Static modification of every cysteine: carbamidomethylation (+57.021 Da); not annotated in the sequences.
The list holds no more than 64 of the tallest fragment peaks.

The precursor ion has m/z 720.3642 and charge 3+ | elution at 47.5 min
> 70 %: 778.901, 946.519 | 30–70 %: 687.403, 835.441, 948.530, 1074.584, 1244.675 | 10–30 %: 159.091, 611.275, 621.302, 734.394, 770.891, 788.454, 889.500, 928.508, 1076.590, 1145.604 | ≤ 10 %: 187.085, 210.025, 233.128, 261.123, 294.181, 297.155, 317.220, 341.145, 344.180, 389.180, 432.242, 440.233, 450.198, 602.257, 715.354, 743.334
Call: GVWPYPGGEAAQGTTGVVDAVK
Confidence in the match: 90%
Formula: C97H147N25O31 | Mass error: +0.6 ppm | Bond coverage: 10 of 21 | Source protein: Phosphate-binding protein (pstS, A0AAI8ZK21) | Species: Clavibacter nebraskensis | Stretches of unproven order: G1-P4, P6-A10, G16-V18, A20-K22
Annotated peaks: 159.09 = imm(W), 233.13 = internal-PY-CO, 261.12 = internal-PY, 317.22 = y3, 341.15 = internal-PGGE, 432.24 = y4, 440.23 = b4, 687.40 = y7, 778.90 = y17 2+, 788.45 = y8, 889.50 = y9, 928.51 = y10-H2O, 946.52 = y10, 1074.58 = y11, 1145.60 = y12
Apparently also in the isolation window: CSPPVTSSTPAQLTLNNFAR, 3+, precursor 721.03. Ions: 734.39 = y6, 835.44 = y7, 948.53 = y8, 1076.59 = y9, 1244.68 = y11

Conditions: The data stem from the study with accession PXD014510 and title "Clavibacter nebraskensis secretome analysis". Species: Clavibacter nebraskensis NCPPB 2581. Sample conditions: material: bacterial secretome; strain: DOAB232 (weakly aggressive); medium: tomato xylem sap (non-host). For digestion, trypsin was used. These spectra were measured on Q Exactive.